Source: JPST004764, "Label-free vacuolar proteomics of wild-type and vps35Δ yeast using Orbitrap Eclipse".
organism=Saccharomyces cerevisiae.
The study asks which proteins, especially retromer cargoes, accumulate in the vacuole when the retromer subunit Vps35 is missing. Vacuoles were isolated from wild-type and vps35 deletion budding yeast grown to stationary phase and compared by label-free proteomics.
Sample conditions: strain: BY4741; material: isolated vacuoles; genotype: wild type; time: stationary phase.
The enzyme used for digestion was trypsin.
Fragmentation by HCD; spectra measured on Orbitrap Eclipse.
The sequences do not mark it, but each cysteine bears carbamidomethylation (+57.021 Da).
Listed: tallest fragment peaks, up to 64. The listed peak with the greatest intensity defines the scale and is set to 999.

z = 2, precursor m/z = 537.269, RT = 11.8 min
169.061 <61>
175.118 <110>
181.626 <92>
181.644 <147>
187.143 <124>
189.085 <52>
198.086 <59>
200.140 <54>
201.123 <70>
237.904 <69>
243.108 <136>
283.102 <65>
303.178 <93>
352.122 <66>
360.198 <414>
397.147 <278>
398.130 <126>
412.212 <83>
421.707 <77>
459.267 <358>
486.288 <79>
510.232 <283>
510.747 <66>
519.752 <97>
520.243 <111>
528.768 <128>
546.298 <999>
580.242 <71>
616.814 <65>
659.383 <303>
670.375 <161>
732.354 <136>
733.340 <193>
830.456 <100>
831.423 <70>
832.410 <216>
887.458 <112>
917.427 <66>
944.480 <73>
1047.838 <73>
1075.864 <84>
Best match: EGGGNLSVGQR (prob. 99%)
Modified residues: none; Formula: C42H72N16O17; Share of listed intensity explained: 57%; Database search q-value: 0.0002; Taxon: Saccharomyces cerevisiae; Order not shown by the fragments: G4-N5
Identified fragments:
169.061 <61> <b2-H2O>
175.118 <110> <y1>
181.626 <92> <?>
181.644 <147> <?>
187.143 <124> <?>
189.085 <52> <?>
198.086 <59> <?>
200.140 <54> <?>
201.123 <70> <internal LS>
237.904 <69> <?>
243.108 <136> <?>
283.102 <65> <b4-H2O>
303.178 <93> <y2>
352.122 <66> <?>
360.198 <414> <y3>
397.147 <278> <b5-H2O>
398.130 <126> <b5-NH3>
412.212 <83> <?>
421.707 <77> <?>
459.267 <358> <y4>
486.288 <79> <?>
510.232 <283> <b6-H2O>
510.747 <66> <?>
519.752 <97> <?>
520.243 <111> <?>
528.768 <128> <?>
546.298 <999> <y5>
580.242 <71> <?>
616.814 <65> <?>
659.383 <303> <y6>
670.375 <161> <?>
732.354 <136> <?>
733.340 <193> <?>
830.456 <100> <y8>
831.423 <70> <?>
832.410 <216> <?>
887.458 <112> <y9>
917.427 <66> <?>
944.480 <73> <y10>
1047.838 <73> <?>
1075.864 <84> <?>